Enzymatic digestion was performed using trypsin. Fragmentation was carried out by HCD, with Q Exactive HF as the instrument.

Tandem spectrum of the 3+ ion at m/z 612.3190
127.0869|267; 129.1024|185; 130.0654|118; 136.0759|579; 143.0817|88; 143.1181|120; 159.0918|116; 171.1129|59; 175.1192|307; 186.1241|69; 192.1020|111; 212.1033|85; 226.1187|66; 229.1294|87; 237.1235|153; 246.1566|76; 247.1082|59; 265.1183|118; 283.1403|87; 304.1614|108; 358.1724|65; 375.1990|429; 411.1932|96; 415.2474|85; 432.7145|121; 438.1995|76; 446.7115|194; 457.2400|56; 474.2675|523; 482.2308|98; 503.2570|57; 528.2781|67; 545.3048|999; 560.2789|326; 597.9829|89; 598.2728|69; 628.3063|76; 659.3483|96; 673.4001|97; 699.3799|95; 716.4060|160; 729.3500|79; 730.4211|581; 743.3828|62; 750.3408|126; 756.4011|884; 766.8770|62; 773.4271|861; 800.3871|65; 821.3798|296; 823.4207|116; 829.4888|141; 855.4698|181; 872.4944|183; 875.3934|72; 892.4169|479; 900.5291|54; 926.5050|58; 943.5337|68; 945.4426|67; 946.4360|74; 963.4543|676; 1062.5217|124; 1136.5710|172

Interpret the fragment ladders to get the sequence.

At charge 3+, a precursor m/z of 612.3190 gives a neutral mass of 1833.935 Da.

y series, C-terminal end first, starting from the mass of water plus a proton (19.018):
y1 175.1192: +156.1014 = R
y2 304.1614: +129.0422 = E
y3 375.1990: +71.0376 = A
y4 474.2675: +99.0685 = V
y5 545.3048: +71.0373 = A
y6 716.4060: +171.1012 = K(+43.01)
y7 773.4271: +57.0211 = G
y8 872.4944: +99.0673 = V
y9 943.5337: +71.0393 = A
Between the last y ion and the whole peptide (MH+): 891.41 = an unread stretch

Here is the b series, read from the N-terminus and starting from a proton (1.007):
b2 265.1183: +264.1110 = possibly T + Y (order not shown)
b ion 750.3408: +485.2225 = an unread stretch
b ion 821.3798: +71.0390 = A
b ion 892.4169: +71.0371 = A
b ion 963.4543: +71.0374 = A
b ion 1062.5217: +99.0674 = V

These singly charged ions give only part of the sequence: (264.1110 Da)(485.2225 Da)AAAVGK(carb)AVAER.

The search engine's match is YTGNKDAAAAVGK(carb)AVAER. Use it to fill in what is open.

Gap 264.1110 -> YT (264.111)
Gap 485.2225 -> GNKDA (485.223)
The whole peptide comes to 1833.933 Da, against 1833.935 measured.

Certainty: high, 90%
Peaks accounted for: 136.08 immonium Y; 143.08 int(AA); 143.12 int(AV-CO); 171.11 int(AV); 175.12 y1; 229.13 int(GK(carb)); 237.12 a2; 247.11 b2-H2O; 265.12 b2; 304.16 y2; 358.17 y3-NH3; 375.20 y3; 411.19 b8 2+; 438.20 b9-NH3 2+; 446.71 b9 2+; 457.24 y4-NH3; 474.27 y4; 482.23 b10 2+; 528.28 y5-NH3; 545.30 y5; 560.28 b12 2+; 699.38 y6-NH3; 716.41 y6; 750.34 b7; 756.40 y7-NH3; 773.43 y7; 821.38 b8; 855.47 y8-NH3; 872.49 y8; 875.39 b9-NH3; 892.42 b9; 926.51 y9-NH3; 943.53 y9; 945.44 b10-H2O; 946.44 b10-NH3; 963.45 b10; 1062.52 b11